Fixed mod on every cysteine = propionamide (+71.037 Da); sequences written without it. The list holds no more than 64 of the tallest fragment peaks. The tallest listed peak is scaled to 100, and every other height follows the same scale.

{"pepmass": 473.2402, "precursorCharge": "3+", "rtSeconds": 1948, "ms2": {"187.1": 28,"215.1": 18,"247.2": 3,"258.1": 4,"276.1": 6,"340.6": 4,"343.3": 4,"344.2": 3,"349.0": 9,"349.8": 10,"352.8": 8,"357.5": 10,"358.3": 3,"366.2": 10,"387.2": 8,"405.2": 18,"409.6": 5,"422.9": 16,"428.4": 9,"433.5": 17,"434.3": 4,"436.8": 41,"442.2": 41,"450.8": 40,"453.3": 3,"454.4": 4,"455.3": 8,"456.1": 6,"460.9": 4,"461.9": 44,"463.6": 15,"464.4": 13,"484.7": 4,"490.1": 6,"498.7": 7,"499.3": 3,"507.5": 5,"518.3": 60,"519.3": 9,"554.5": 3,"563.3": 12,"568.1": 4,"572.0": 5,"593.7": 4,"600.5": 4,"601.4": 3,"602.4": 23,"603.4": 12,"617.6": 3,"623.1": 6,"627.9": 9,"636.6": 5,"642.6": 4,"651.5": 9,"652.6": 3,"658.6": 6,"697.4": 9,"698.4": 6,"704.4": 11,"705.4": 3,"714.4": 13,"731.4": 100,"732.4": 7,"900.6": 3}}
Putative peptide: TLRDNNWIEEK
Estimated confidence: 0.99
Formula: C61H96N18O21; Cleavages seen: 6 of 10; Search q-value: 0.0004; Observed mass: 1416.699 Da; Order not fixed by the main ion series: T1-L2, R3-N5, E10-K11
Identified fragments:
187.1,a2
215.1,b2
276.1,y2
343.3,a3
352.8,y5++
387.2,y3-H2O
405.2,y3
409.6,y6++
450.8,b7++
518.3,y4
519.3,y4 isotope
563.3,b9-NH3++ or b9-H2O++
572.0,b9++
602.4,y9++
697.4,b6-NH3
704.4,y5
705.4,y5 isotope
714.4,b6
900.6,b7

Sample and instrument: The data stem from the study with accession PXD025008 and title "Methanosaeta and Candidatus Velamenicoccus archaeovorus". Experimental condition: run type: fraction series; organism: Methanosaeta and Candidatus Velamenicoccus archaeovorus (enrichment culture); material: cells; medium: methanogenic medium with limonene as carbon source; fraction: gel slice 10. The digest was prepared with trypsin. MS/MS on LTQ Orbitrap Velos, fragmentation by CID. Expect fragment mass errors of up to 0.5 m/z.